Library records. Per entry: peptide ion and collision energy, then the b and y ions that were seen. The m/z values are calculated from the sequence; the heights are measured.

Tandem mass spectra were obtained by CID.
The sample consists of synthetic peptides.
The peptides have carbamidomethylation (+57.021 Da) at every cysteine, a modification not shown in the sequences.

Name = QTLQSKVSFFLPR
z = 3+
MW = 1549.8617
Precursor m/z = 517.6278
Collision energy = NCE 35
|Mass|height|ion|
|---|---|---|
|266.666|154|y4++|
|272.172|307|y2|
|340.200|307|y5++|
|383.716|154|y6++|
|385.256|538|y3|
|433.250|77|y7++|
|497.298|154|y8++|
|532.324|999|y4|
|540.814|845|y9++|
|604.843|307|y10++|
|661.385|538|y11++|
|679.393|461|y5|
|766.425|461|y6|

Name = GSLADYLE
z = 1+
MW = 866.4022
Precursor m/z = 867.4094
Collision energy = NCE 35
|Mass|height|ion|
|---|---|---|
|424.208|20|y3|
|444.209|30|b5|
|539.235|90|y4|
|607.272|450|b6|
|610.272|40|y5|
|720.356|999|b7|
|723.356|50|y6|

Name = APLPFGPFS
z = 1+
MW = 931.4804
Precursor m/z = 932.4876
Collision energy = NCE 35
|Mass|height|ion|
|---|---|---|
|350.171|40|y3|
|407.193|70|y4|
|526.302|60|b5|
|554.261|30|y5|
|583.324|110|b6|
|651.314|999|y6|
|764.398|170|y7|
|827.445|110|b8|
|861.451|40|y8|

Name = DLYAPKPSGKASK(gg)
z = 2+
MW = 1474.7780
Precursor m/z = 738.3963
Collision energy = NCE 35
|Mass|height|ion|
|---|---|---|
|229.118|50|b2|
|261.156|80|y1|
|348.188|140|y2|
|392.182|250|b3|
|393.213|30|b7++|
|394.717|10|y7++|
|419.225|70|y3|
|458.764|70|y8++|
|463.219|100|b4|
|507.291|220|y9++|
|542.809|210|y10++|
|547.320|20|y4|
|560.271|50|b5|
|604.341|50|y5|
|608.322|10|b12++|
|624.341|230|y11++|
|680.883|240|y12++|
|688.366|10|b6|
|691.373|30|y6|
|788.426|709|y7|
|916.521|70|y8|
|1013.574|999|y9|
|1057.568|130|b10|
|1084.611|140|y10|
|1128.605|80|b11|
|1215.637|90|b12|
|1247.674|20|y11|

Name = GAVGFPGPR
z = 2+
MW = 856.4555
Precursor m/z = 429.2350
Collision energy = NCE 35
|Mass|height|ion|
|---|---|---|
|129.066|20|b2|
|175.119|50|y1|
|213.627|30|y4++|
|228.134|240|b3|
|272.172|50|y2|
|285.156|190|b4|
|287.161|30|y5++|
|315.672|20|y6++|
|329.193|80|y3|
|365.206|879|y7++|
|400.724|30|y8++|
|426.246|90|y4|
|529.277|60|b6|
|573.314|330|y5|
|586.298|10|b7|
|630.336|999|y6|
|729.404|110|y7|

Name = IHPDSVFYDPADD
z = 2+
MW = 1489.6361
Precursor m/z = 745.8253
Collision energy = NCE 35
|Mass|height|ion|
|---|---|---|
|249.072|30|y2|
|251.150|20|b2|
|320.109|20|y3|
|417.162|559|y4|
|532.189|320|y5|
|537.748|10|b9++|
|550.262|20|b5|
|586.275|70|b10++|
|621.793|110|b11++|
|649.330|190|b6|
|679.307|569|b12++|
|689.283|40|y12++|
|695.252|130|y6|
|796.399|180|b7|
|842.320|230|y7|
|941.389|40|y8|
|959.462|579|b8|
|1028.421|20|y9|
|1074.489|999|b9|
|1240.500|40|y11|
|1242.579|90|b11|

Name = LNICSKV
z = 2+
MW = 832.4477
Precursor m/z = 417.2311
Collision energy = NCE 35
|Mass|height|ion|
|---|---|---|
|228.134|579|b2|
|246.181|40|y2|
|247.126|10|y4++|
|303.668|60|y5++|
|333.213|130|y3|
|341.218|160|b3|
|358.692|500|b6++|
|360.689|50|y6++|
|493.244|410|y4|
|501.249|70|b4|
|588.281|90|b5|
|606.328|999|y5|
|716.376|280|b6|
|720.371|170|y6|

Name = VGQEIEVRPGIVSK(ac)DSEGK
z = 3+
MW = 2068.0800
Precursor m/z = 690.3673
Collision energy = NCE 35
|Mass|height|ion|
|---|---|---|
|285.156|60|b3|
|396.690|60|y7++|
|414.198|100|b4|
|420.209|30|y4|
|446.225|30|y8++|
|456.251|50|b8++|
|502.767|10|y9++|
|527.282|110|b5|
|533.288|10|b10++|
|535.236|30|y5|
|579.804|110|y11++|
|589.830|90|b11++|
|639.364|80|b12++|
|656.325|70|b6|
|657.854|360|y12++|
|682.880|40|b13++|
|705.341|20|y6|
|707.388|390|y13++|
|755.393|50|b7|
|767.933|10|b14++|
|771.910|999|y14++|
|792.373|90|y7|
|825.446|20|b15++|
|828.452|380|y15++|
|891.442|60|y8|
|892.973|709|y16++|
|911.495|60|b8|
|933.484|40|b17++|
|957.002|70|y17++|
|961.995|20|b18++|
|985.513|320|y18++|
|1158.600|110|y11|
|1178.653|10|b11|

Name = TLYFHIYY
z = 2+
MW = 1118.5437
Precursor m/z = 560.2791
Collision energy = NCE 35
|Mass|height|ion|
|---|---|---|
|182.081|190|y1|
|215.139|270|b2|
|345.145|90|y2|
|378.202|50|b3|
|453.213|80|y6++|
|458.229|20|y3|
|469.742|210|b7++|
|509.755|20|y7++|
|525.271|30|b4|
|595.287|30|y4|
|662.330|20|b5|
|742.356|140|y5|
|775.414|140|b6|
|905.419|999|y6|
|938.477|460|b7|